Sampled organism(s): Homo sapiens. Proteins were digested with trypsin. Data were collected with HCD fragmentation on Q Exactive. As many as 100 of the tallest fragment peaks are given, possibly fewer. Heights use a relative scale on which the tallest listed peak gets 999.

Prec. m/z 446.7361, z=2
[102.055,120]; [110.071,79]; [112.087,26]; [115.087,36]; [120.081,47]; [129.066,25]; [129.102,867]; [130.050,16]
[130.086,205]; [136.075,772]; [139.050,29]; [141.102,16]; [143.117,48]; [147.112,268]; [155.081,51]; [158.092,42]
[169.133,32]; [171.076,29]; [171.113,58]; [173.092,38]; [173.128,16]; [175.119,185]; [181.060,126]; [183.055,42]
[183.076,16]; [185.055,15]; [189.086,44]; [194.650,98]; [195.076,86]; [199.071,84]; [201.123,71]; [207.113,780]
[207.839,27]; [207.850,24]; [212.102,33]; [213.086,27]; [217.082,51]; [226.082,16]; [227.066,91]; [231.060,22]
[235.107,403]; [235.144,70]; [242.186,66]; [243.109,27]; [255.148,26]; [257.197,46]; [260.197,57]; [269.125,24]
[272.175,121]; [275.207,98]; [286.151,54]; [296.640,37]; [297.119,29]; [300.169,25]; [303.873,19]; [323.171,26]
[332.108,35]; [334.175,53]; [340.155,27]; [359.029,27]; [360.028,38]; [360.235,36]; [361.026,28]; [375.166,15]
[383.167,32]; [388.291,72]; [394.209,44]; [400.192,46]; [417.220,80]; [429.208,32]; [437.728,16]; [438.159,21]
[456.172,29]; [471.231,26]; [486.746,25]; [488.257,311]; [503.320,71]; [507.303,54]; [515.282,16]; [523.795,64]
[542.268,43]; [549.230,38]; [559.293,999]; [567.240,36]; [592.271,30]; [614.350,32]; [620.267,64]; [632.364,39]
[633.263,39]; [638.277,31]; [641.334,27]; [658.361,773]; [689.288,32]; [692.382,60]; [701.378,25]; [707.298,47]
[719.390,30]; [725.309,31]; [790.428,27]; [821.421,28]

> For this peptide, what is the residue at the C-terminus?
R, that is, arginine.

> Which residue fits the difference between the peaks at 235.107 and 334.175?
Difference 99.068, in line with valine (V) (residue mass 99.068).

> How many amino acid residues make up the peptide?
Peptide length = 8 residues.

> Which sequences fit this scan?
1. AYVAANQR (prob. 99%)

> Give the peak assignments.
112.09 (imm. R-NH3), 136.08 (imm. Y), 143.12 (internal-VA-CO), 158.09 (y1-NH3), 171.11 (internal-VA), 175.12 (y1), 207.11 (a2), 235.11 (b2), 243.11 (internal-NQ), 286.15 (y2-NH3), 334.18 (b3), 400.19 (y3-NH3), 417.22 (y3), 437.73 (prec-H2O(2+)), 471.23 (y4-NH3), 488.26 (y4), 542.27 (y5-NH3), 559.29 (y5), 641.33 (y6-NH3), 658.36 (y6), 821.42 (y7)

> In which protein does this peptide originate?
UPF0449 protein C19orf25 (C19orf25, Q9UFG5), residues 68 to 75.

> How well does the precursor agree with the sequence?
Against the calculated m/z of 446.7354, the error is +1.5 ppm.

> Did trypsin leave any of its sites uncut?
No missed sites.

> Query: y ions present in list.
y1, y3, y4, y5, y6 and y7.